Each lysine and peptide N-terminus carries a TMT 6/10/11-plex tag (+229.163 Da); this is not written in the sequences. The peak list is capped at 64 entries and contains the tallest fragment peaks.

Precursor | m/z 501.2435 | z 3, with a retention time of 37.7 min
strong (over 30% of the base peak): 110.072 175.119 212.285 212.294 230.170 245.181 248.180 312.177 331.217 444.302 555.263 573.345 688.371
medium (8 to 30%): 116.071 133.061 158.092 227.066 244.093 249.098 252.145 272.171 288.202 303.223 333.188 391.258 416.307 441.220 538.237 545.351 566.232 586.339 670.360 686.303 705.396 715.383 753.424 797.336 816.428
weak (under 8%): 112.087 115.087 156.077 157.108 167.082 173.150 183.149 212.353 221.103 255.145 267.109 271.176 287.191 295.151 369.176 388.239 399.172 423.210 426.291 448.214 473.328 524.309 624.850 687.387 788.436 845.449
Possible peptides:
1) TLEDQMNEHR (prob. 0.99)
Chemical formula: C58[13C]4H101N18[15N]O22S | Calculated monoisotopic mass: 1500.7194 Da | Error: -7.1 ppm | Explained intensity: 61% | Cleavages seen: 9 of 9 | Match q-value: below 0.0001 | From protein: Myosin-7 (MYH7, Q8MJU9) | Residues: 1251-1260 | Organism: Equus caballus | Neutral mass: 1500.709 Da
Peak labels:
ion	m/z
y1	175.119
imm H	110.072
b4	688.371
tag ion	230.170
b2	444.302
y2	312.177
b3	573.345
y4	555.263
b1	331.217
y5	686.303
y1-NH3	158.092
b5	816.428
y3	441.220
a3	545.351
y4-NH3	538.237
a2	416.307
y6-NH3	797.336
b4-H2O	670.360
a1	303.223
int EH-H2O	249.098
int DQ	244.093
y2-NH3	295.151
y6-NH3 2+	399.172
y1-H2O	157.108
y3-H2O	423.210
int EH	267.109
imm R-NH3	112.087
a5	788.436
b2-H2O	426.291

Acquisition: Sample origin: Equus caballus. Sample conditions: strain: Thoroughbred; material: gluteus medius muscle; mixed groups: 5 RER-susceptible and 5 control horses in one TMT11 multiplex. enzyme=trypsin. Measurements were performed with Q Exactive HF as the instrument.